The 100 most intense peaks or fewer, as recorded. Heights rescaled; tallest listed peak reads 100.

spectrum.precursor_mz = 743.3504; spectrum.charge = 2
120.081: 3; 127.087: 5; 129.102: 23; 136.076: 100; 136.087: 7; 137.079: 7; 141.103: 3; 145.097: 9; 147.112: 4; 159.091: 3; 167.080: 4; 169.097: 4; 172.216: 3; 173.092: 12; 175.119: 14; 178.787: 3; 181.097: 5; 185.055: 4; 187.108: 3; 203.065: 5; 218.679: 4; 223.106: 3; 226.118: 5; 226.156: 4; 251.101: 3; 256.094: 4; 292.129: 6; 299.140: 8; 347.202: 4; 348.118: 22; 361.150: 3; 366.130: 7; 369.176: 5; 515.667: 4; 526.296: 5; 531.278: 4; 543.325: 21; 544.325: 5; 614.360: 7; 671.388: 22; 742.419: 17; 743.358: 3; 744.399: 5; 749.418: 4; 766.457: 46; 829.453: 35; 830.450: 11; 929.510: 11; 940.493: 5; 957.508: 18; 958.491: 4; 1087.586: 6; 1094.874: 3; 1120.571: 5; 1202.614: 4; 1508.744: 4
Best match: DSYYQSAGAPVTAR
Estimated confidence: very strong, 99%
Not ruled out: none in contention
Molecular formula: C64H96N18O23 | Calculated monoisotopic mass: 1484.6896 Da | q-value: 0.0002
Fragment annotation: 136.076 imm Y, 829.453 y9, 671.388 y7, 348.118 b3-18, 543.325 y5, 957.508 y10, 175.119 y1, 173.092 internal TA, 830.450 y9 13C, 145.097 internal TA-28, 137.079 imm Y 13C, 366.130 b3, 614.360 y6, 292.129 internal YQ, 544.325 y5 13C, 940.493 y10-17, 526.296 y5-17, 226.118 internal GAP, 1120.571 y11, 203.065 b2, 169.097 internal AP, 185.055 b2-18, 347.202 y3, 223.106 internal SY-28, 141.103 internal AP-28, 251.101 internal SY

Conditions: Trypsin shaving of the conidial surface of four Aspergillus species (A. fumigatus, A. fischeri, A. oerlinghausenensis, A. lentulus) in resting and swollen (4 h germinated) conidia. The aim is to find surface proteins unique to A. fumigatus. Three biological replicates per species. Conditions of this sample: material: conidial surface peptides (trypsin shaving); medium: potato dextrose agar. Protease: trypsin. Run on Q Exactive HF.